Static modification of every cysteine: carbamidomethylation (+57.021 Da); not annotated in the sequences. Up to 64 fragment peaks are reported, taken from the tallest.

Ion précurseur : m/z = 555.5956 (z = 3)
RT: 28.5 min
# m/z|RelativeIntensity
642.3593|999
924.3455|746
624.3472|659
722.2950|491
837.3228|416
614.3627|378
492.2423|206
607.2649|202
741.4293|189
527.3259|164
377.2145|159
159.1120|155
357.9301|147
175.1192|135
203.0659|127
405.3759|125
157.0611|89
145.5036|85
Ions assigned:
b6	642.36
b6-H2O	624.35
y6	722.30
y7	837.32
a6	614.36
y4	492.24
y5	607.26
b7	741.43
y3	377.21
y1	175.12
internal SD	203.07
Ranked matches:
* LRDAVSVSDDDDTTR | 99%
Modified residues: none
Error: +0.0 ppm
Intensity explained: 72%
Backbone bonds with an ion: 8 of 14
Neutral mass: 1663.765 Da

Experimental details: Source species: Mycobacterium tuberculosis TBR27. Recorded for this sample: material: inner membrane domain fraction; medium: Middlebrook 7H9 with OADC. Proteolytic enzyme: trypsin. Measurements were performed with Q Exactive as the instrument.